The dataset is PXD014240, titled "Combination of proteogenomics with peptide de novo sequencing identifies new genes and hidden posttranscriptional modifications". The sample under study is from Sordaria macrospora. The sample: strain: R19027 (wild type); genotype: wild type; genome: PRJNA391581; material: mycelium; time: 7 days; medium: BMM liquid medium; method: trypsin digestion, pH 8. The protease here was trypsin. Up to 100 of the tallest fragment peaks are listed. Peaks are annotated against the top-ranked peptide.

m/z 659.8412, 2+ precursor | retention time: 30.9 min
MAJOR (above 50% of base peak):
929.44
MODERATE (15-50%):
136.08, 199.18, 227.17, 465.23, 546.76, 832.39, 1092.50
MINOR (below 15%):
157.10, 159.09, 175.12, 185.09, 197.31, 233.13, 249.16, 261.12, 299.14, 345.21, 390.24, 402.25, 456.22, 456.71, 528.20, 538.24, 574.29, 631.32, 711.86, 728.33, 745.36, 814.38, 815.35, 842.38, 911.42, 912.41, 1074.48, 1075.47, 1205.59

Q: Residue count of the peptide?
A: A total of 12 residues.

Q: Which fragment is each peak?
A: 136.08: imm(Y) | 157.10: int PS-28 | 175.12: y1 | 185.09: int PS | 199.18: a2 | 227.17: b2 | 233.13: int YP-28 | 261.12: int YP | 299.14: int PSN | 390.24: b3 | 402.25: y3 | 456.22: y9-18^2 | 456.71: y9-17^2 | 465.23: y9^2 | 528.20: int PSNGGD | 538.24: y10-17^2 | 546.76: y10^2 | 574.29: y5 | 631.32: y6 | 728.33: y7-17 | 745.36: y7 | 814.38: y8-18 | 815.35: y8-17 | 832.39: y8 | 911.42: y9-18 | 912.41: y9-17 | 929.44: y9 | 1074.48: y10-18 | 1075.47: y10-17 | 1092.50: y10 | 1205.59: y11

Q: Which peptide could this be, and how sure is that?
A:
1. IIYPSNGGDNIR (prob. 99%)